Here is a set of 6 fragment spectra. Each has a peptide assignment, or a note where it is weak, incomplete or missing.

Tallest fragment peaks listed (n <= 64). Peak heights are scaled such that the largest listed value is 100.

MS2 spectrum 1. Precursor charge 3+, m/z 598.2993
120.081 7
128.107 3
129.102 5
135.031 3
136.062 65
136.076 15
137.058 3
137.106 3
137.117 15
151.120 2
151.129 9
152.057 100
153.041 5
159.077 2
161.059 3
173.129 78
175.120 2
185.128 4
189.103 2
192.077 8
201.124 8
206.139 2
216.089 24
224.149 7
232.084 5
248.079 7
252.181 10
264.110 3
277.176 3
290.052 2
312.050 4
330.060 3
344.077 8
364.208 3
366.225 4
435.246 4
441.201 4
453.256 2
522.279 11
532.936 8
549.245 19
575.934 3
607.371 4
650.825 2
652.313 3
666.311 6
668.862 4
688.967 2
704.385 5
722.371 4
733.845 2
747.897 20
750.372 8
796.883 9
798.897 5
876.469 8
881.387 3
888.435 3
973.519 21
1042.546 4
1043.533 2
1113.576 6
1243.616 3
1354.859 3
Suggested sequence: SISASK(+8)AS(ph)PPGDLQNPK(+8)
Conf.: 95%
Elemental formula: C60[13C]12H122N17[15N]4O29P
Calculated monoisotopic mass: 1791.8739 Da
Organism: Homo sapiens
Peak labels: 173.13 a2, 973.52 y9, 747.90 y15-H3PO4^2+, 137.12 y1-H2O, 252.18 y2, 796.88 y15^2+, 876.47 y8, 201.12 b2, 1113.58 y11-H3PO4, 704.39 y6-H2O, 607.37 y5, 366.23 y3, 668.86 y13-H3PO4^2+, 1042.55 y10-H3PO4, 1043.53 y10-H3PO4 iso1

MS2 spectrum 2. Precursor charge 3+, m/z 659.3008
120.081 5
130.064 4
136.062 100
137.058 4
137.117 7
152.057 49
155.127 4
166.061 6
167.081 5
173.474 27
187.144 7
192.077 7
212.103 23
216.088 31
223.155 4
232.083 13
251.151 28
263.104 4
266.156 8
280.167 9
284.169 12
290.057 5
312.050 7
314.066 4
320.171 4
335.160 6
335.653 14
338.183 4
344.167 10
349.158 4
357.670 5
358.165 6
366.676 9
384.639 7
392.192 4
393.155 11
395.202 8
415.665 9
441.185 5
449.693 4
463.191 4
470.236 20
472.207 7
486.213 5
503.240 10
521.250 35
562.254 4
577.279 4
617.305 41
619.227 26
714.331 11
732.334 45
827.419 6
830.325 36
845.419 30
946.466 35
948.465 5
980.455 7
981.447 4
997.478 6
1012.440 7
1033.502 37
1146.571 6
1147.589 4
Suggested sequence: LHSS(ph)NPNLSTLDFGEEK(+8)
Conf.: 70%
Competing matches: LHS(ph)SNPNLSTLDFGEEK(+8), probability 25%
These differ only in where the modification sits.
Organism: Homo sapiens
Peak labels for the leading candidate: 732.33 y6, 617.31 y5, 1033.50 y9, 830.33 b7, 946.47 y8, 521.25 b5-H3PO4, 845.42 y7, 251.15 b2, 619.23 b5, 212.10 internal-NP, 470.24 y4, 284.17 y2, 714.33 y6-H2O, 415.67 b7^2+, 395.20 y3-H2O, 266.16 y2-H2O, 137.12 y1-H2O, 1012.44 b9-H2O, 472.21 b8^2+, 1146.57 y10, 120.08 imm. F, 357.67 y6-H2O^2+, 1147.59 y10 iso1, 223.16 a2, 155.13 y1, 263.10 internal-DF, 320.17 b3-H2O, 463.19 internal-FGEE, 338.18 b3

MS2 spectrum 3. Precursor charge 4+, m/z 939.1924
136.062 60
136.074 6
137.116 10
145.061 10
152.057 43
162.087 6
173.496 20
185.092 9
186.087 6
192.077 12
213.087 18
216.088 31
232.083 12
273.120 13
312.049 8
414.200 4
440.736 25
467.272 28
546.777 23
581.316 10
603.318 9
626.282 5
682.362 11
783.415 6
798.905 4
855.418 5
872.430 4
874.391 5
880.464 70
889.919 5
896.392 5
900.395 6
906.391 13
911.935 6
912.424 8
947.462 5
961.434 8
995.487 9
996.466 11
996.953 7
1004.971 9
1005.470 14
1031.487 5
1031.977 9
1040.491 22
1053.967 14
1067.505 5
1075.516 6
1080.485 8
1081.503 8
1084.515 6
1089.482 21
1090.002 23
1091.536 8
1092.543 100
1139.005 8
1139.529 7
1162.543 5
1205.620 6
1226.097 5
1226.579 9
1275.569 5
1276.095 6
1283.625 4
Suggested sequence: none found

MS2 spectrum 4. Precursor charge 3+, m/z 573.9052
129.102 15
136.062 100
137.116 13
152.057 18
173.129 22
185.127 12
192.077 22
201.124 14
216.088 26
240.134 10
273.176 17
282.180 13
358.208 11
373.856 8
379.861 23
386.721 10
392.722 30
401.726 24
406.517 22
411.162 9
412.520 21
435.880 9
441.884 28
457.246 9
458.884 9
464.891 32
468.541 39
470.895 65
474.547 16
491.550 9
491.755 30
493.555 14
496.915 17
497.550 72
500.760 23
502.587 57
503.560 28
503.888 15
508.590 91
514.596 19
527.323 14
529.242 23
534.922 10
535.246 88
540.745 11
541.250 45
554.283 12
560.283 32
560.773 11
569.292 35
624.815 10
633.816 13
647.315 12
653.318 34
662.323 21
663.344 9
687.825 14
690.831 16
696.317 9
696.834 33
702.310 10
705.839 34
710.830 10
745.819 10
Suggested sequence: no reliable match

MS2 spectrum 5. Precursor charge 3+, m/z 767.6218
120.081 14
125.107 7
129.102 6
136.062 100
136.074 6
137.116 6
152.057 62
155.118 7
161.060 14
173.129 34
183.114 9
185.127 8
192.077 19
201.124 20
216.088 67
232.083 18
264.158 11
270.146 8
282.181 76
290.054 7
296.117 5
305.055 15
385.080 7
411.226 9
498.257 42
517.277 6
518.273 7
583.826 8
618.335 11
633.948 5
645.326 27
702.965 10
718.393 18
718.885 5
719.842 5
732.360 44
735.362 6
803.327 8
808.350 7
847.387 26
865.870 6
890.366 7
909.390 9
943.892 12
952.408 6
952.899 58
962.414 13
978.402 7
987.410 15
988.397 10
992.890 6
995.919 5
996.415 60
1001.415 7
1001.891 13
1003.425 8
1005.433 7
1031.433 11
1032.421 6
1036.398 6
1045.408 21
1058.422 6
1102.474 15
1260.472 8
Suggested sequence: LSSSDR(+10)YS(ph)DAS(ph)DDSFSEPR(+10)
Conf.: 35%
Competing matches: LSSS(ph)DR(+10)YSDAS(ph)DDSFSEPR(+10), probability 30%; LSS(ph)SDR(+10)YSDAS(ph)DDSFSEPR(+10), probability 25%
These differ only in where the modification sits.
Organism: Homo sapiens
Peak labels for the leading candidate: 282.18 y2, 732.36 y6, 498.26 y4, 173.13 a2, 645.33 y5, 847.39 y7, 1045.41 y18-H3PO4^2+, 201.12 b2, 1102.47 y10-H3PO4, 120.08 imm. F, 1001.89 y17-H3PO4^2+, 962.41 y8, 1031.43 y9-H3PO4, 411.23 y3, 183.11 b2-H2O, 185.13 y1, 270.15 b3-H2O, 136.07 imm. Y, 1032.42 y9-H3PO4 iso1

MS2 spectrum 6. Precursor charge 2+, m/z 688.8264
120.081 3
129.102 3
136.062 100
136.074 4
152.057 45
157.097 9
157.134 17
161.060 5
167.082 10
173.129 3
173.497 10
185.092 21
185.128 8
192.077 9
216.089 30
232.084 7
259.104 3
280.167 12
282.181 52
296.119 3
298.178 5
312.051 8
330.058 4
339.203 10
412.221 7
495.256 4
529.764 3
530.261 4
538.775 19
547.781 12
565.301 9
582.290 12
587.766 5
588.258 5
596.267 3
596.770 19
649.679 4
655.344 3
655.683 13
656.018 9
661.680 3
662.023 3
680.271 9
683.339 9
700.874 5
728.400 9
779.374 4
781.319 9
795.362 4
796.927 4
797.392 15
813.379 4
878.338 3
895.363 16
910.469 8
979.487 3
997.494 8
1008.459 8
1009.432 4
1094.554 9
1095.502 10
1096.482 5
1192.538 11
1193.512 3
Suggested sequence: ALPSLNTGSSS(ph)PR(+10)
Conf.: 85%
Competing matches: ALPSLNTGS(ph)SSPR(+10), probability 5%; ALPSLNTGSS(ph)SPR(+10), probability 5%
These differ only in where the modification sits.
Elemental formula: C47[13C]6H92N13[15N]4O23P
Calculated monoisotopic mass: 1375.6372 Da
Organism: Homo sapiens
Peak labels for the leading candidate: 282.18 b3, 596.77 y11^2+, 157.13 a2, 895.36 y8, 797.39 y8-H3PO4, 547.78 y11-H3PO4^2+, 582.29 y6-H3PO4, 280.17 internal-LPS-H2O, 1192.54 b12, 683.34 y7-H3PO4, 680.27 y6, 781.32 y7, 1094.55 b12-H3PO4, 185.13 b2, 1008.46 y9, 910.47 b10-H2O, 997.49 b11-H3PO4, 412.22 internal-PSLN, 587.77 y11-H2O^2+, 588.26 y11-NH3^2+, 298.18 internal-LPS, 878.34 y8-NH3

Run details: Species: Homo sapiens. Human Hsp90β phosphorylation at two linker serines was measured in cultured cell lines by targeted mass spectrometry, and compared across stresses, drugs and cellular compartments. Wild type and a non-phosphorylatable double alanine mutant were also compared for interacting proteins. MS used: Orbitrap Fusion.